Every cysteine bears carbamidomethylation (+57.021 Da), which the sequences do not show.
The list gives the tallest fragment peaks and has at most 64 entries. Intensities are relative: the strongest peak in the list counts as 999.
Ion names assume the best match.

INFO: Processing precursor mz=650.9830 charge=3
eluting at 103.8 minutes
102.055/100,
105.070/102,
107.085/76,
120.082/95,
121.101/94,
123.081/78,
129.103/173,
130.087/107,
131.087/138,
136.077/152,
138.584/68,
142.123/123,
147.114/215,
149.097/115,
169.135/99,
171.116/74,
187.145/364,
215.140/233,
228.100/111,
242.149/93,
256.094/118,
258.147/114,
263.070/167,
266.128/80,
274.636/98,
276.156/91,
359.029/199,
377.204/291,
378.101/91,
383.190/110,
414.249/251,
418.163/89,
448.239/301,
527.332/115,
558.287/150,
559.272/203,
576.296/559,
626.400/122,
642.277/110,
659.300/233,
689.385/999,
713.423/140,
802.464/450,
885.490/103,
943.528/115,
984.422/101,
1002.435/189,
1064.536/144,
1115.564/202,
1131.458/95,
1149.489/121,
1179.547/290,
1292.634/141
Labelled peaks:
147.114  y1+ +K
276.156  y2+ +E
138.584  y2++
377.204  y3+ +T
448.239  y4+ +A
576.296  y5+ +Q
689.385  y6+ +L
802.464  y7+ +I
1064.536  y9+ +DM(ox)
1179.547  y10+ +D
1292.634  y11+ +L
215.140  b2+ +IT
659.300  b6+
1002.435  b9+ +LDD
1149.489  b10+ +M(ox)
129.103  y1-H2O+
130.087  y1-NH3+
258.147  y2-H2O+
558.287  y5-H2O+
559.272  y5-NH3+
1115.564  y10-CH4SO+
642.277  b6-NH3+
984.422  b9-H2O+
1131.458  b10-H2O+
187.145  a2+
242.149  QL internal
263.070  DM(ox) internal
102.055  imm. E
Proposed peptides:
1) ITSDNQLDDM(ox)ILQATEK (0.99)
Mods: oxidation on M10 | Chemical formula: C80H135N21O33S | Monoisotopic mass: 1949.9252 Da | Mass error: +1.0 ppm | Explained intensity: 69% | Source protein: Large ribosomal subunit protein mL50 (MRPL13, Q02204) | Species: Saccharomyces cerevisiae | Neutral mass: 1949.927 Da | Order not fixed by the main ion series: I1-T2, S3-Q6

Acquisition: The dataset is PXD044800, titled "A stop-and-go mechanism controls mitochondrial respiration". The biological material was derived from Saccharomyces cerevisiae. Recorded for this sample: material: mitochondria. Enzyme used for proteolysis: trypsin. The peptides were measured on Orbitrap Exploris 480.